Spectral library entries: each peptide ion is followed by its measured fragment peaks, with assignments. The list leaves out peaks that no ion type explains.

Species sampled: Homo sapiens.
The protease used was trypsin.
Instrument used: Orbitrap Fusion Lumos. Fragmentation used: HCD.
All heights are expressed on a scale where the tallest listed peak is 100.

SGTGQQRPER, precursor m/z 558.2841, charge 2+
112.087   7 "imm R-17"
117.066   5 "a2"
131.082   3 "internal GT-28"
145.061   12 "b2"
157.109   4 "y1-18"
158.093   7 "y1-17"
159.077   5 "internal GT"
175.120   100 "y1"
186.088   5 "internal GQ"
218.114   5 "a3"
227.104   4 "internal PE"
228.099   6 "b3-18"
246.110   17 "b3"
285.121   11 "b4-18"
287.136   5 "y2-17"
303.131   5 "b4"
304.164   5 "y2"
314.147   5 "internal GQQ"
343.193   6 "y5(2+)"
383.206   8 "y3-18"
384.190   17 "y3-17"
398.709   4 "y6-17(2+)"
401.216   88 "y3"
407.222   3 "y6(2+)"
413.180   8 "b5-18"
427.220   6 "y7-17(2+)"
431.190   7 "b5"
435.733   11 "y7(2+)"
477.744   17 "y8-17(2+)"
486.257   13 "y8(2+)"
506.254   7 "y9-17(2+)"
514.767   10 "y9(2+)"
540.287   40 "y4-17"
549.278   45 "precursor-18(2+)"
549.773   91 "precursor-17(2+)"
668.350   47 "y5-17"
685.371   4 "y5"
687.354   7 "a7"
697.345   3 "b7-18"
698.325   9 "b7-17"
715.351   44 "b7"
796.408   20 "y6-17"
812.404   4 "b8"
853.430   55 "y7-17"
870.456   3 "y7"
913.451   31 "a9"
941.444   72 "b9"
954.475   13 "y8-17"
1011.497   6 "y9-17"
Certainty: secure

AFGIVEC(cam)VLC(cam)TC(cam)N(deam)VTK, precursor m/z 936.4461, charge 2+
171.113   9 "internal GI"
191.118   33 "a2"
201.124   8 "internal VT"
219.114   37 "b2"
229.119   9 "internal VE"
232.113   5 "internal C(cam)V-28"
248.161   14 "y2"
260.108   5 "internal C(cam)V"
262.086   6 "internal C(cam)T"
270.182   11 "internal GIV"
276.135   100 "b3"
290.081   6 "internal EC(cam)"
318.183   10 "internal FGI"
347.230   7 "y3"
361.225   46 "a4"
371.142   9 "internal VEC(cam)-18"
373.191   7 "internal C(cam)VL"
377.115   8 "internal TC(cam)N(deam)"
389.151   18 "internal VEC(cam)"
389.220   25 "b4"
462.258   12 "y4"
476.184   5 "internal TC(cam)N(deam)V"
502.235   6 "internal IVEC(cam)"
537.145   16 "internal C(cam)TC(cam)N(deam)"
622.289   18 "y5"
723.339   33 "y6"
883.370   52 "y7"
996.453   59 "y8"
1095.522   25 "y9"
1255.564   43 "y10"
1366.584   12 "y11-18"
1384.597   54 "y11"
1483.665   47 "y12"
1653.767   5 "y14"
Certainty: secure

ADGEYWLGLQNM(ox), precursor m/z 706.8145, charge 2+
136.076   63 "imm Y"
159.077   13 "a2"
159.092   22 "imm W"
166.054   39 "y1"
187.072   42 "b2"
244.094   38 "b3"
263.071   45 "y2-17"
280.098   100 "y2"
299.174   19 "internal GLQ"
302.100   24 "internal DGE"
345.143   14 "a4"
355.127   16 "b4-18"
373.134   27 "b4"
390.147   34 "y3-18"
391.132   35 "y3-17"
408.158   35 "y3"
413.215   10 "internal GLQN"
465.166   13 "internal DGEY"
518.195   10 "b5-18"
561.241   20 "y5-17"
578.264   22 "y5"
674.328   11 "y6-17"
691.350   23 "y6"
694.289   11 "a6"
722.284   20 "b6"
835.372   18 "b7"
877.432   10 "y7"
Certainty: secure